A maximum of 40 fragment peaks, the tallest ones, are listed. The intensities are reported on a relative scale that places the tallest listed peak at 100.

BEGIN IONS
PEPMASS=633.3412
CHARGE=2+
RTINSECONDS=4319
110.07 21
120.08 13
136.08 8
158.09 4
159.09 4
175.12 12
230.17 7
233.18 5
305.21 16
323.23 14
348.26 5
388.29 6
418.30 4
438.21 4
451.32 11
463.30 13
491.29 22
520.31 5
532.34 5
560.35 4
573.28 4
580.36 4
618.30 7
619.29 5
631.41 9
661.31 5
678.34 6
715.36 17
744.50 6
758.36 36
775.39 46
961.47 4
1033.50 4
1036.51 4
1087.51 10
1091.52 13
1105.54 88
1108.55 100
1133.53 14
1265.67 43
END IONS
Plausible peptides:
  [TMTpro]-WPPWGYR (90%)
Mods: a TMTpro tag on the N-terminus
Elemental formula: C57[13C]7H85N13[15N]2O12
Precursor mass error: +0.1 ppm
Matched intensity: 37%
Cleavages seen: 3 of 6
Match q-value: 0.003
Residues the ladder does not order: P3-Y6
Peaks accounted for: 136.08 imm(Y); 158.09 y(1)-17; 159.09 imm(W); 175.12 y(1); 305.21 cleaved tag; 438.21 internal-PPWG; 463.30 a(1); 491.29 b(1); 560.35 a(2); 661.31 y(5)-17; 678.34 y(5); 758.36 y(6)-17; 775.39 y(6); 1265.67 prec

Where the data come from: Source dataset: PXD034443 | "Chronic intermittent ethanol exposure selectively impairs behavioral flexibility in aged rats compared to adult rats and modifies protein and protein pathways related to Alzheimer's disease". Source species: Rattus norvegicus. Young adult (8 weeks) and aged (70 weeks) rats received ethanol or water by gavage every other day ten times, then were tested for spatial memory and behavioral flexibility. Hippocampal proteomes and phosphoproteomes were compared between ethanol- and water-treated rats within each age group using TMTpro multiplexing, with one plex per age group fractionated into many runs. The proteins underwent trypsin digestion. Acquisition instrument: Q Exactive HF.